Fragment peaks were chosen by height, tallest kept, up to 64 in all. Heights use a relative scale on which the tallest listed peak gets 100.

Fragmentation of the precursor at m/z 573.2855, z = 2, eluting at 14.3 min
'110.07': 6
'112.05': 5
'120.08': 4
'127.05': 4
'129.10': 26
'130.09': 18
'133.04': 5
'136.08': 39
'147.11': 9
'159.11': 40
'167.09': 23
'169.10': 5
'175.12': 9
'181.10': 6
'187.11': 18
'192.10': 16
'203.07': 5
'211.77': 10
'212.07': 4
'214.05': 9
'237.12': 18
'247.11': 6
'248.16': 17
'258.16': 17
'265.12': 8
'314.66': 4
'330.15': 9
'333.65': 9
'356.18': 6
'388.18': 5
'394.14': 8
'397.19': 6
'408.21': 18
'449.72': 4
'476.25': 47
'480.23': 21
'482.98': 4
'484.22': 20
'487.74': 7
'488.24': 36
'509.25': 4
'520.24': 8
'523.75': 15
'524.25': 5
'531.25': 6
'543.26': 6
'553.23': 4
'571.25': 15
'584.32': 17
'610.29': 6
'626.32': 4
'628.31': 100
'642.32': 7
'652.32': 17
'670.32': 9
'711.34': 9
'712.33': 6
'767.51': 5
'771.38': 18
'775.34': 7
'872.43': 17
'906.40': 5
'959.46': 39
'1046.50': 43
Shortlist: {"VSSTTH[Carbamidomethyl]PMTK": "medium"}
Explained peaks:
'110.07': 6 "imm. H"
'112.05': 5 "?"
'120.08': 4 "?"
'127.05': 4 "?"
'129.10': 26 "y1-H2O"
'130.09': 18 "y1-NH3"
'133.04': 5 "?"
'136.08': 39 "?"
'147.11': 9 "y1"
'159.11': 40 "a2"
'167.09': 23 "?"
'169.10': 5 "b2-H2O"
'175.12': 9 "?"
'181.10': 6 "?"
'187.11': 18 "b2"
'192.10': 16 "?"
'203.07': 5 "?"
'211.77': 10 "?"
'212.07': 4 "?"
'214.05': 9 "?"
'237.12': 18 "?"
'247.11': 6 "?"
'248.16': 17 "y2"
'258.16': 17 "?"
'265.12': 8 "?"
'314.66': 4 "?"
'330.15': 9 "int(PMT)"
'333.65': 9 "?"
'356.18': 6 "?"
'388.18': 5 "?"
'394.14': 8 "?"
'397.19': 6 "?"
'408.21': 18 "?"
'449.72': 4 "b8^2"
'476.25': 47 "y4"
'480.23': 21 "y8^2"
'482.98': 4 "?"
'484.22': 20 "int(STTH[Carbamidomethyl])"
'487.74': 7 "?"
'488.24': 36 "?"
'509.25': 4 "?"
'520.24': 8 "?"
'523.75': 15 "y9^2"
'524.25': 5 "?"
'531.25': 6 "?"
'543.26': 6 "?"
'553.23': 4 "?"
'571.25': 15 "?"
'584.32': 17 "?"
'610.29': 6 "?"
'626.32': 4 "?"
'628.31': 100 "?"
'642.32': 7 "a6"
'652.32': 17 "y5-H2O"
'670.32': 9 "b6"
'711.34': 9 "?"
'712.33': 6 "?"
'767.51': 5 "?"
'771.38': 18 "y6"
'775.34': 7 "?"
'872.43': 17 "y7"
'906.40': 5 "?"
'959.46': 39 "y8"
'1046.50': 43 "y9"

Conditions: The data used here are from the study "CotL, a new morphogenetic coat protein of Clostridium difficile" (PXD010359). This one is from Clostridioides difficile 630. Experimental condition: strain: 630; material: spores; extract: total spore proteins, urea 8 M. For digestion, trypsin was used. How were the spectra acquired? On Q Exactive HF, using HCD.